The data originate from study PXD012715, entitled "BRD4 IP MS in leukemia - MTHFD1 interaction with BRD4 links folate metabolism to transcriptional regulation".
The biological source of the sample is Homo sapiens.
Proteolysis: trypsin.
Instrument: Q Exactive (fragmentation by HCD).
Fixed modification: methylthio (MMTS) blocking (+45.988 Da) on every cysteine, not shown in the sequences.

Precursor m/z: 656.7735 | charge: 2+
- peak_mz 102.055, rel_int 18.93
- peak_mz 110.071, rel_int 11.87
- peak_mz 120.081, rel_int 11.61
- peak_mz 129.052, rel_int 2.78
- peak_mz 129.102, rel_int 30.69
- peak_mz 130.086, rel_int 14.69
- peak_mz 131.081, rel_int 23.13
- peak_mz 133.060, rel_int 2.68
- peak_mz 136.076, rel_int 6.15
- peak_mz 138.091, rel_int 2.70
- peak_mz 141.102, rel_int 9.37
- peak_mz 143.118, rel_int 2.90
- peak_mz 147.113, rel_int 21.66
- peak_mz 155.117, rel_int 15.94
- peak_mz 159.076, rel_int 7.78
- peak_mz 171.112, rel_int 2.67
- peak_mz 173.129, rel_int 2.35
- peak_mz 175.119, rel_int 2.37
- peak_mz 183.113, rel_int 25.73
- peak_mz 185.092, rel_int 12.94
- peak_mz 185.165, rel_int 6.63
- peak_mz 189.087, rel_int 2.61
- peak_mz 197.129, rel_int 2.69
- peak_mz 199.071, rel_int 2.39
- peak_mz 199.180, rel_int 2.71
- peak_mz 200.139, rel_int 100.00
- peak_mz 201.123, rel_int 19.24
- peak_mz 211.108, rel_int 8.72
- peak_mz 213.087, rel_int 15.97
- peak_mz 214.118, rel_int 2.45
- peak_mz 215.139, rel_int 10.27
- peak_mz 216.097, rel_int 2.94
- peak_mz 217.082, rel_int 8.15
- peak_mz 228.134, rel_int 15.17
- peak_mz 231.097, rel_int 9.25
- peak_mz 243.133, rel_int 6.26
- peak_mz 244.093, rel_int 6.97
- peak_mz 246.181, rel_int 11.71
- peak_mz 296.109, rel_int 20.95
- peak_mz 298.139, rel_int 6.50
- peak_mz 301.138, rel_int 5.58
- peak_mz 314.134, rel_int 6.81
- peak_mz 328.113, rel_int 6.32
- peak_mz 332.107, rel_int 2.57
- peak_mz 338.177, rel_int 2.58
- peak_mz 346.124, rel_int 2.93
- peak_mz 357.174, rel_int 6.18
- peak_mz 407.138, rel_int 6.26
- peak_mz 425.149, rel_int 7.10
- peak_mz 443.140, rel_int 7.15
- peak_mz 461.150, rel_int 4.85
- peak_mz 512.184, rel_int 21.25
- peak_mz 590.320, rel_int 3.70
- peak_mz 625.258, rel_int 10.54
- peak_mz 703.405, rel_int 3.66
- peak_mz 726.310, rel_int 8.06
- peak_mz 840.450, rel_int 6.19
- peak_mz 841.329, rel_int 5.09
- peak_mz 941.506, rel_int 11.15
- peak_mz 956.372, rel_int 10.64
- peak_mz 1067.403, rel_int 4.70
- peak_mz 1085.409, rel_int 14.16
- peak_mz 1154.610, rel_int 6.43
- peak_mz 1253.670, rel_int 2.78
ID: NLEDDTLSECK
Conf.: high, 99%
Molecular formula: C51H85N13O23S2; Monoisotopic mass: 1311.5323 Da; Precursor error: +0.1 ppm; Intensity explained: 63%; Protein match: Zinc finger protein 638 (ZNF638, Q14966); Residues: 643-653; Organism: Homo sapiens; Neutral mass: 1311.532 Da; Order not shown by the fragments: N1-L2
Assigned peaks:
- 102.055: imm. E
- 129.102: y1-H2O
- 130.086: y1-NH3
- 147.113: y1
- 173.129: int(LS-CO)
- 183.113: int(LS-H2O)
- 189.087: int(DT-CO)
- 197.129: int(TL-H2O)
- 199.071: int(DT-H2O)
- 200.139: a2
- 201.123: int(LS)
- 211.108: b2-NH3
- 215.139: int(TL)
- 217.082: int(DT)
- 228.134: b2
- 243.133: int(LE)
- 296.109: y2
- 332.107: int(DDT)
- 357.174: b3
- 407.138: y3-H2O
- 425.149: y3
- 461.150: int(EDDT)
- 512.184: y4
- 625.258: y5
- 726.310: y6
- 841.329: y7
- 956.372: y8
- 1067.403: y9-H2O
- 1085.409: y9